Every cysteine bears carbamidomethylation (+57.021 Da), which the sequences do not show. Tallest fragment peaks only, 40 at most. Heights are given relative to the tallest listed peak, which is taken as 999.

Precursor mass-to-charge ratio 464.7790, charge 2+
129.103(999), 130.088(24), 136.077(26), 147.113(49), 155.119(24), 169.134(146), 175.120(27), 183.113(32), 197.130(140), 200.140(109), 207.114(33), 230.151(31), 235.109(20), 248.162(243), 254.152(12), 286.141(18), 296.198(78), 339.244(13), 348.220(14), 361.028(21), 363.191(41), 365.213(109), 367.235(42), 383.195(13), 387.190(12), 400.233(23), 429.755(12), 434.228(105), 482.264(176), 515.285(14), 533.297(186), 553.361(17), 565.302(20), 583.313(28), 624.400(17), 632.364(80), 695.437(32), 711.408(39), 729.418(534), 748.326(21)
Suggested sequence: AKPVVADTK (confident)
Mods: none
Monoisotopic mass: 927.5389 Da
Mass error: +4.9 ppm
Backbone bonds with an ion: 7 of 8
Precursor neutral mass: 927.543 Da
Order not shown by the fragments: A1-K2
Ion assignments:
- 129.10: y1-H2O
- 130.09: y1-NH3
- 147.11: y1
- 169.13: internal PV-CO
- 183.11: b2-NH3
- 197.13: internal PV
- 200.14: b2
- 230.15: y2-H2O
- 248.16: y2
- 286.14: internal VAD
- 296.20: internal PVV
- 363.19: y3
- 365.21: y7++
- 367.24: internal PVVA
- 387.19: internal VADT
- 434.23: y4
- 482.26: internal PVVAD
- 515.29: y5-H2O
- 533.30: y5
- 583.31: internal PVVADT
- 632.36: y6
- 711.41: y7-H2O
- 729.42: y7

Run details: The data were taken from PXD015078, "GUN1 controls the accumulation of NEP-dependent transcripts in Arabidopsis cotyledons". The sample under study is from Arabidopsis thaliana. Experimental condition: strain: Col-0; genotype: wild type; material: seedlings (cotyledons); treatment: lincomycin; time: 6 days after sowing; extract: soluble protein fraction. The digesting enzyme was trypsin. Recorded on Q Exactive.